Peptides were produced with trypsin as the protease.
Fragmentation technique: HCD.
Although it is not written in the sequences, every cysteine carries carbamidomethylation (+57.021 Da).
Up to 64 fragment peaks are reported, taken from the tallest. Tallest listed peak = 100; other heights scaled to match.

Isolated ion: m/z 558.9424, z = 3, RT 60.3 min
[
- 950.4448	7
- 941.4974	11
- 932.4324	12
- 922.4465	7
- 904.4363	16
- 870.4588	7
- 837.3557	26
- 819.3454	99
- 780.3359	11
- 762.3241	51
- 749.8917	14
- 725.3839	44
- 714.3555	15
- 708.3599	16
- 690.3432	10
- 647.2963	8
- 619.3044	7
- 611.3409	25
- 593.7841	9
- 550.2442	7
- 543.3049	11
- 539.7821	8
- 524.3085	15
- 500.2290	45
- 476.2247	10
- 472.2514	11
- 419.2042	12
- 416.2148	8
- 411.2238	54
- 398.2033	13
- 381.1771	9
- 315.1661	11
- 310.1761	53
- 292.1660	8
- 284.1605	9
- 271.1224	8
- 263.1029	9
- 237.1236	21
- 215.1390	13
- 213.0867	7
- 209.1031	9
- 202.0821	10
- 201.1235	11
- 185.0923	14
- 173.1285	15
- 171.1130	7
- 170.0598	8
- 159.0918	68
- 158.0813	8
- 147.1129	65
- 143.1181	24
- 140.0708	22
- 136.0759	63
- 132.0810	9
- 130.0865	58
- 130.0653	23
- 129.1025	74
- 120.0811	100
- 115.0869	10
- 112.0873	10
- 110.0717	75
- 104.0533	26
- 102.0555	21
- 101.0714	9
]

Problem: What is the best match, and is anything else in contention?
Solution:
#1 ETMRFDGLNSLTYK	99%

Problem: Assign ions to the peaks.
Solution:
ion	m/z
y1	147.1129
y2	310.1761
y3	411.2238
y4	524.3085
y5	611.3409
y6	725.3839
b6	780.3359
b7	837.3557
b8	950.4448
y1-H2O	129.1025
y1-NH3	130.0865
y2-H2O	292.1660
y6-NH3	708.3599
y12-NH3++	714.3555
b2-H2O	213.0867
b4-H2O	500.2290
b5-H2O	647.2963
b6-H2O	762.3241
b7-H2O	819.3454
b8-H2O	932.4324
a1	102.0555
a8	922.4465
int(GL-CO)	143.1181
int(GL)	171.1130
int(SL-CO)	173.1285
int(SL)	201.1235
int(NS)	202.0821
int(LT)	215.1390
int(FD)	263.1029
int(LNS)	315.1661
int(NSLT)	416.2148
int(RFD)	419.2042
int(RFDG)	476.2247
int(MRFD)	550.2442
imm(M)	104.0533
imm(R-NH3)	112.0873
imm(F)	120.0811
imm(Y)	136.0759

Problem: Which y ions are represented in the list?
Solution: y1, y2, y3, y4, y5 and y6.

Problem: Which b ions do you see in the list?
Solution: b6, b7 and b8.